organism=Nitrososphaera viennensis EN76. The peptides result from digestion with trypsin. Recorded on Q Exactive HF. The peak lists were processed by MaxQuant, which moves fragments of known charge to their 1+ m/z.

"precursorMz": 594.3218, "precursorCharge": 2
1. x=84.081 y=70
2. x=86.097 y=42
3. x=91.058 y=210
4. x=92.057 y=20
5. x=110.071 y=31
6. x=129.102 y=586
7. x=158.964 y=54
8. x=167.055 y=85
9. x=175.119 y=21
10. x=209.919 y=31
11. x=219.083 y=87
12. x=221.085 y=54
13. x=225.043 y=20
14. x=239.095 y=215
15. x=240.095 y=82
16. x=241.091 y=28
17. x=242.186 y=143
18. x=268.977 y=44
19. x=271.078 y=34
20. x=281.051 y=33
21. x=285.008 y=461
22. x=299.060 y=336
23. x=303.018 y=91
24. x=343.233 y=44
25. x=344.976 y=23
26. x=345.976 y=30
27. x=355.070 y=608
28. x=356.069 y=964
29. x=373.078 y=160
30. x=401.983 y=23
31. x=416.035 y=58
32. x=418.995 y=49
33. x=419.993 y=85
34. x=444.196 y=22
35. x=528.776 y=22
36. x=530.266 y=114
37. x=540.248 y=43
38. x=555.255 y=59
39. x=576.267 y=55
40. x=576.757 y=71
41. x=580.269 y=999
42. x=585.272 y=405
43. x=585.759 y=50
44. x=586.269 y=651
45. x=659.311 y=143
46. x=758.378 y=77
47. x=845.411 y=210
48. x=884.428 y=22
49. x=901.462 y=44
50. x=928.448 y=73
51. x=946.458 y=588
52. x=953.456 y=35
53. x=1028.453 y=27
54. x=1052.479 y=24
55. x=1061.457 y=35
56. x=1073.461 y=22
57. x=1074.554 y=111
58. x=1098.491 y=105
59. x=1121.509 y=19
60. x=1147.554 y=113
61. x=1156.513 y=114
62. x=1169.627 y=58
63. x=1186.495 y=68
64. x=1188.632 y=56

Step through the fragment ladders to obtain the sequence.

The 2+ precursor at m/z 594.3218 corresponds to a neutral mass of 1186.629 Da.

y ladder (C-terminus first), start = water + proton (19.018):
y1 175.119: +156.101 = R
y 530.266: +355.147 = a gap of unknown composition
y 659.311: +129.045 = E
y 758.378: +99.067 = V
y 845.411: +87.033 = S
y 946.458: +101.047 = T
y 1074.554: +128.096 = K
Mass difference, last y ion to MH+: 113.08 = L/I

The b series goes from the N-terminus, and its starting value is a proton (1.007):
b2 242.186: +241.179 = a gap that may be K + L/I (this step gives no order)
b3 343.233: +101.047 = T

From these steps alone: LKTSVE[355.147 Da]R. Mass does not tell L from I, so L stands for either.

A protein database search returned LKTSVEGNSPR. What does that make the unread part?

- GNSP: calculated 355.149, observed 355.147
Whole peptide: calculated 1186.631 Da, measured 1186.629.

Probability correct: 99%
Fragment annotation: 84.081 (imm. K-NH3) | 86.097 (imm. L/I) | 175.119 (y1) | 242.186 (b2) | 343.233 (b3) | 528.776 (y10-H2O 2+) | 530.266 (y5) | 659.311 (y6) | 758.378 (y7) | 845.411 (y8) | 928.448 (y9-H2O) | 946.458 (y9) | 1074.554 (y10)